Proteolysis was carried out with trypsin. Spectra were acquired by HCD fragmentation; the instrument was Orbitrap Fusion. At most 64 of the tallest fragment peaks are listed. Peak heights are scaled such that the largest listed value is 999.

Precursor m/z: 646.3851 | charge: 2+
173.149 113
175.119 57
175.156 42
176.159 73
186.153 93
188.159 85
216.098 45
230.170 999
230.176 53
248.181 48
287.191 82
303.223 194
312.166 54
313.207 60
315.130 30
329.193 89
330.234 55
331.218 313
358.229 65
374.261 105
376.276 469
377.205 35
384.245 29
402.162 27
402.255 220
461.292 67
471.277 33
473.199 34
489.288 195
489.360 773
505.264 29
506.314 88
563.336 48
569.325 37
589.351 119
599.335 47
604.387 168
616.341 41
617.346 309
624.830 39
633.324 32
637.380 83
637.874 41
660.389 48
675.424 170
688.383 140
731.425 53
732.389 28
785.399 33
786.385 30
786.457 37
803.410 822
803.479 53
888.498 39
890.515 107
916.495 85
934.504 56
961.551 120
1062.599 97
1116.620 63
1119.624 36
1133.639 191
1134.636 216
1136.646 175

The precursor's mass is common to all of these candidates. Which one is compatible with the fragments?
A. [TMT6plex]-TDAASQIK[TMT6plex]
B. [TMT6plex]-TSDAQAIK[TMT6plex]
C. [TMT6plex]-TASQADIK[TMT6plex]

The peptide is [TMT6plex]-TASQADIK[TMT6plex] (C). Matching the b and y ions to the spectrum gives 6 for A, 6 for B and 14 for C.

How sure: 99%
Annotation: y1 at 376.276 | y2 at 489.360 | y3 at 604.387 | y4 at 675.424 | y5 at 803.479 | y6 at 890.515 | y7 at 961.551 | b1 at 331.218 | b2 at 402.255 | b3 at 489.288 | b4 at 617.346 | b5 at 688.383 | b6 at 803.410 | b7 at 916.495 | y5-NH3 at 786.457 | b2-H2O at 384.245 | b3-H2O at 471.277 | b4-H2O at 599.335 | b6-H2O at 785.399 | b6-NH3 at 786.385 | a1 at 303.223 | a2 at 374.261 | a3 at 461.292 | a4 at 589.351 | a5 at 660.389 | a7 at 888.498 | precursor-H2O²⁺ at 637.380 | precursor-NH3²⁺ at 637.874 | internal SQ at 216.098 | internal QAD at 315.130 | internal SQAD at 402.162 | whole tag at 230.170